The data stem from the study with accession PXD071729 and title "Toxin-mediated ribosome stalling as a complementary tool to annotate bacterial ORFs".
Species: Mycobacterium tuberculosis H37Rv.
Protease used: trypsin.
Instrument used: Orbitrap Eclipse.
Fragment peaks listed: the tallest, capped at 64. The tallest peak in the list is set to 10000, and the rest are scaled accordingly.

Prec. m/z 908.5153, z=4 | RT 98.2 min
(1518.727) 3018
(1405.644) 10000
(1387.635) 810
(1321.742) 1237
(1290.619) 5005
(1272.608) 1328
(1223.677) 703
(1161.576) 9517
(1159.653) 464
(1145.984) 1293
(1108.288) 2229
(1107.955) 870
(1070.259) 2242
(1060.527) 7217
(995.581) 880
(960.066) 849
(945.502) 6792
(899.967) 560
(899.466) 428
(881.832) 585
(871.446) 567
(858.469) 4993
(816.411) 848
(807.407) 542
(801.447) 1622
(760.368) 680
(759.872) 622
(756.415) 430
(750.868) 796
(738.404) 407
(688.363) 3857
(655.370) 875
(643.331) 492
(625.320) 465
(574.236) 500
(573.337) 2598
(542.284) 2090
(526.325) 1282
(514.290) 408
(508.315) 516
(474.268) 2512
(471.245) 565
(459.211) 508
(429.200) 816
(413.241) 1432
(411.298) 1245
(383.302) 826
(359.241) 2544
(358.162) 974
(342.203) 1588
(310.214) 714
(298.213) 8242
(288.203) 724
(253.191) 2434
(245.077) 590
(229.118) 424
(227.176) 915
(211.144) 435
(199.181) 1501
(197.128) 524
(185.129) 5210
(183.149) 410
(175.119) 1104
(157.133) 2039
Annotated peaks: y1 at 175.119; b2 at 197.128; b3 at 310.214; y21 2+ at 960.066; y22 2+ at 995.581; y35 3+ at 1070.259; y36 3+ at 1107.955; y36 3+ isotope at 1108.288; y26 2+ at 1159.653; y27 2+ at 1223.677; y29 2+ at 1321.742
Putative peptide: VPLIGGTITHPVQGEAAAGVVLLRPASPGTGVIAGGAAR, 60%
Likely also present: IAILDETDSGLDVDALR [z=2] - b2 at 185.129; y2 at 288.203; b3 at 298.213; y3 at 359.241; b4 at 411.298; y4 at 474.268; b5 at 526.325; y5 at 573.337; b6 at 655.370; y6 at 688.363; b7 at 756.415; y7 at 801.447; y8 at 858.469; b8 at 871.446; y9 at 945.502; y10 at 1060.527; y11 at 1161.576; y12 at 1290.619; y13 at 1405.644; y14 at 1518.727